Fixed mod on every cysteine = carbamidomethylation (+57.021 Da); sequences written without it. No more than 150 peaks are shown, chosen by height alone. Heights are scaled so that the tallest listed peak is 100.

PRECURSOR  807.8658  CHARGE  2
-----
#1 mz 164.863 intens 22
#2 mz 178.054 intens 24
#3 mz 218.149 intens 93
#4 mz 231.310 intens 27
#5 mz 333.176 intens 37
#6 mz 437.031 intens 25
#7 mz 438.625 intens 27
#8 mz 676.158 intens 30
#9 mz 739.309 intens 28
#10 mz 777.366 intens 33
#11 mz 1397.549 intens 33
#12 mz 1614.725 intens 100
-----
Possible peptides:
1) GTADAGEHVSDEIDAK 90%
Modifications: none; Molecular formula: C65H103N19O29; Theoretical neutral mass: 1613.7169 Da; Precursor mass error: +0.1 ppm; Bond coverage: 4 of 15; Stretches of unproven order: G1-H8, S10-I13, A15-K16
Ions assigned: [(218.149, "y2"), (333.176, "y3"), (739.309, "b8"), (777.366, "y7"), (1614.725, "parent")]

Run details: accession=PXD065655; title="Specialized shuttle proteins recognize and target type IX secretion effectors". Species sampled: Flavobacterium johnsoniae. Sample details: strain: CJ1827 (streptomycin-resistant derivative of ATCC 17061); material: cell lysate; medium: Casitone Yeast Extract (CYE); extract: anti-GFP co-immunoprecipitation after DSSO cross-linking. Digestion protease: trypsin. Instrument used: Q Exactive Plus. Charge deconvolution was applied to those fragments whose charge was readable.